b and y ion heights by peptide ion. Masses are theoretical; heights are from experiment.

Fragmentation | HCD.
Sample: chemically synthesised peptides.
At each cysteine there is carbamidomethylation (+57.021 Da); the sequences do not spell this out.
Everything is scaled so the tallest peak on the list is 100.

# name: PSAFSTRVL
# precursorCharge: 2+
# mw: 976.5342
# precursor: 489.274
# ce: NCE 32
#M/Z	Relative intensity	ion
880.489	100	y8
793.457	57	y7
722.420	35	y6
575.351	35	y5
488.319	11	y4
387.271	2	y3
374.193	5	b7²⁺
256.129	14	b3
185.092	20	b2
132.102	4	y1
$$$$

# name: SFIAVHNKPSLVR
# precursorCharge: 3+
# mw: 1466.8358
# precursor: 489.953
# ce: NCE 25
#M/Z	Relative intensity	ion
950.553	1	y8
897.494	1	b8
813.494	3	y7
769.399	1	b7
699.451	2	y6
690.909	3	y12²⁺
655.356	1	b6
647.369	1	b12²⁺
617.375	100	y11²⁺
571.356	15	y5
560.833	58	y10²⁺
525.314	15	y9²⁺
518.297	1	b5
497.777	1	b9²⁺
475.780	17	y8²⁺
474.303	2	y4
449.251	1	b8²⁺
419.229	3	b4
407.251	2	y7²⁺
387.271	1	y3
350.229	1	y6²⁺
348.192	6	b3
286.182	5	y5²⁺
274.187	1	y2
235.108	23	b2
175.119	1	y1
$$$$

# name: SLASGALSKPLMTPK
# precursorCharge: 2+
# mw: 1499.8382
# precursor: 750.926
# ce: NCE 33
#M/Z	Relative intensity	ion
1300.729	26	y13
1257.687	14	b13
1229.692	37	y12
1156.639	6	b12
1142.660	33	y11
1085.639	18	y10
1014.602	36	y9
901.518	63	y8
814.486	21	y7
707.410	4	y14²⁺
686.391	86	y6
650.868	53	y13²⁺
615.350	40	y12²⁺
600.335	8	b7
589.338	3	y5
571.834	16	y11²⁺
543.323	4	y10²⁺
507.804	4	y9²⁺
487.251	19	b6
476.254	9	y4
416.214	14	b5
359.193	5	b4
345.213	22	y3
272.160	33	b3
244.166	100	y2
201.123	97	b2
147.113	19	y1
$$$$

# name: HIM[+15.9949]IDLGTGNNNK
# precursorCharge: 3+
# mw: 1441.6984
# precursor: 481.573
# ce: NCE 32
#M/Z	Relative intensity	ion
817.416	6	y8
796.402	7	b7
739.381	9	b6
704.332	35	y7
647.311	19	y6
626.297	100	b5
546.263	46	y5
511.270	30	b4
489.242	29	y4
449.229	3	b8²⁺
398.186	37	b3
375.199	8	y3
324.159	5	y6²⁺
313.652	17	b5²⁺
261.156	8	y2
256.138	2	b4²⁺
251.150	30	b2
245.124	2	y4²⁺
199.596	6	b3²⁺
147.113	12	y1
131.081	6	y2²⁺
$$$$

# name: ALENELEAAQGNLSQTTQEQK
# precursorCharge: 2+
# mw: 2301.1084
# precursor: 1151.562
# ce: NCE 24
#M/Z	Relative intensity	ion
1745.866	9	y16
1669.803	4	b16
1632.782	31	y15
1568.755	3	b15
1503.740	59	y14
1440.697	4	b14
1432.703	69	y13
1361.666	61	y12
1353.664	22	b13
1240.580	7	b12
1233.607	100	y11
1176.585	18	y10
1126.537	11	b11
1069.516	29	b10
1062.543	23	y9
1059.501	3	y19²⁺
994.980	6	y18²⁺
949.458	74	y8
941.457	47	b9
873.437	3	y16²⁺
870.420	47	b8
862.427	25	y7
799.383	36	b7
734.368	54	y6
670.341	33	b6
633.320	38	y5
557.257	46	b5
532.273	28	y4
428.214	13	b4
404.214	31	y3
314.171	9	b3
275.171	22	y2
185.128	8	b2
147.113	7	y1
$$$$

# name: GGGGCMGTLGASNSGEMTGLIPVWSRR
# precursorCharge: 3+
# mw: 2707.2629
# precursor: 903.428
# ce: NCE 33
#M/Z	Relative intensity	ion
1269.107	2	y24²⁺
1240.596	5	y23²⁺
1160.580	42	y22²⁺
1095.060	86	y21²⁺
1066.549	29	y20²⁺
1016.026	51	y19²⁺
959.484	100	y18²⁺
930.973	19	y17²⁺
895.454	27	y16²⁺
851.938	7	y15²⁺
800.453	7	y6
794.917	6	y14²⁺
751.401	4	y13²⁺
722.890	2	y12²⁺
678.233	2	b8
658.369	7	y11²⁺
604.331	2	y4
592.849	3	y10²⁺
577.186	2	b7
542.325	5	y9²⁺
520.164	4	b6
457.272	3	y7²⁺
418.252	1	y3
400.730	25	y6²⁺
389.124	11	b5
331.220	1	y2
302.669	1	y4²⁺
229.093	8	b4
175.119	13	y1
172.072	3	b3
115.050	2	b2
$$$$

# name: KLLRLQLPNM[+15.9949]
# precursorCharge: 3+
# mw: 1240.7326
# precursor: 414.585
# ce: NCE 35
#M/Z	Relative intensity	ion
865.598	33	b7
752.514	32	b6
538.851	9	b9²⁺
481.829	29	b8²⁺
433.303	100	b7²⁺
377.149	6	y3
376.761	46	b6²⁺
355.270	3	b3
312.731	5	b5²⁺
280.096	8	y2
242.186	5	b2
166.053	68	y1
$$$$

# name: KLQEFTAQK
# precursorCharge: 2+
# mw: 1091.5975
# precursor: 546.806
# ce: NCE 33
#M/Z	Relative intensity	ion
964.510	93	y8
946.499	23	b8
851.426	100	y7
818.441	53	b7
747.404	26	b6
723.367	55	y6
646.356	16	b5
594.325	47	y5
499.287	13	b4
447.256	42	y4
409.724	3	b7²⁺
374.205	5	b6²⁺
370.245	16	b3
346.208	38	y3
275.171	32	y2
242.186	18	b2
147.113	59	y1
$$$$

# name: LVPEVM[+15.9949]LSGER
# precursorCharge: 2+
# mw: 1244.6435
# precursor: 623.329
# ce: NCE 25
#M/Z	Relative intensity	ion
1132.567	1	y10
1071.539	1	b10
1033.498	8	y9
936.445	1	y8
885.475	1	b8
807.403	2	y7
798.443	1	b7
708.334	1	y6
685.359	1	b6
566.787	1	y10²⁺
561.299	1	y5
538.324	1	b5
517.253	100	y9²⁺
468.726	1	y8²⁺
448.215	1	y4
439.255	1	b4
404.205	1	y7²⁺
361.183	1	y3
354.671	1	y6²⁺
310.213	1	b3
304.162	1	y2
213.160	4	b2
175.119	1	y1
$$$$

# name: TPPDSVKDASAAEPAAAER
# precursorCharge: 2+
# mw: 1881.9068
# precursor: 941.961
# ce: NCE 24
#M/Z	Relative intensity	ion
1684.814	46	y17
1587.761	10	y16
1579.760	12	b17
1385.702	14	y14
1286.634	58	y13
1269.596	52	b13
1158.539	53	y12
1140.553	26	b12
1069.516	23	b11
1043.512	42	y11
998.479	12	b10
972.474	35	y10
911.447	28	b9
891.437	96	y18²⁺
885.442	27	y9
842.910	100	y17²⁺
840.410	32	b8
814.405	22	y8
794.384	12	y16²⁺
743.368	26	y7
736.871	21	y15²⁺
725.383	31	b7
614.326	92	y6
597.288	31	b6
411.187	14	b4
199.108	29	b2
175.119	22	y1
$$$$

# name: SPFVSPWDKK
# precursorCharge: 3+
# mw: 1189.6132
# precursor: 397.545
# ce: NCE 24
#M/Z	Relative intensity	ion
1006.536	5	y8
916.420	4	b8
859.467	18	y7
760.399	81	y6
673.367	53	y5
615.314	4	b6
576.314	32	y4
552.298	59	y9²⁺
518.261	16	b5
503.771	100	y8²⁺
431.229	30	b4
430.237	23	y7²⁺
390.235	38	y3
380.703	38	y6²⁺
337.187	45	y5²⁺
332.160	18	b3
288.661	1	y4²⁺
275.208	35	y2
195.621	1	y3²⁺
185.092	43	b2
147.113	9	y1
138.108	21	y2²⁺
$$$$